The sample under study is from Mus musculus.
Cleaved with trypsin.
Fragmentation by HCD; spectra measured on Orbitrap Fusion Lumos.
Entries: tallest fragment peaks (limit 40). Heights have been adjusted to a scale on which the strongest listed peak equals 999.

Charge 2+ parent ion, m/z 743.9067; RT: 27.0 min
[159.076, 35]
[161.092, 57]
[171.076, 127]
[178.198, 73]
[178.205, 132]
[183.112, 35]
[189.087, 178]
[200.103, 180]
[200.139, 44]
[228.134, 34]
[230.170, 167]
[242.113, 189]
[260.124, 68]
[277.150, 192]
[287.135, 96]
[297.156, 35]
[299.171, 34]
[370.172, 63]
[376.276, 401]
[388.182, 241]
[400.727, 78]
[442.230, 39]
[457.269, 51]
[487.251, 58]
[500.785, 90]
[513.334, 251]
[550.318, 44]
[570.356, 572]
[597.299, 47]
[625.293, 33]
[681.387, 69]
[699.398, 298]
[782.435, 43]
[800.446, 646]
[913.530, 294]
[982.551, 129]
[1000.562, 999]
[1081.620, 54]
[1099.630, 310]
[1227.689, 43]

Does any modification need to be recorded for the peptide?
The answer is yes: a TMT 6/10/11-plex tag on K12.

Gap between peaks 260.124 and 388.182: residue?
Taking the difference yields 128.058, in agreement with glutamine (Q), residue mass 128.059.

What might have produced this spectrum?
1. TSAQVSLTEGHK[+229.1629] - very strong, 99%

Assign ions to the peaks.
SA internal = 159.08; a2+ = 161.09; b2-H2O+ = 171.08; b2+ = 189.09; AQ internal = 200.10; QV-CO internal = 200.14; QV internal = 228.13; cleaved tag = 230.17; b3-H2O+ = 242.11; b3+ = 260.12; SAQ internal = 287.14; AQV internal = 299.17; b4-H2O+ = 370.17; y1+ = 376.28; b4+ = 388.18; y6++ = 457.27; b5+ = 487.25; y7++ = 500.79; y2+ = 513.33; y8++ = 550.32; y3+ = 570.36; y4-H2O+ = 681.39; y4+ = 699.40; y5-H2O+ = 782.44; y5+ = 800.45; y6+ = 913.53; y7-H2O+ = 982.55; y7+ = 1000.56; y8-H2O+ = 1081.62; y8+ = 1099.63; y9+ = 1227.69

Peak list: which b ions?
b2, b3, b4 and b5.

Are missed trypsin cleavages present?
Zero missed sites.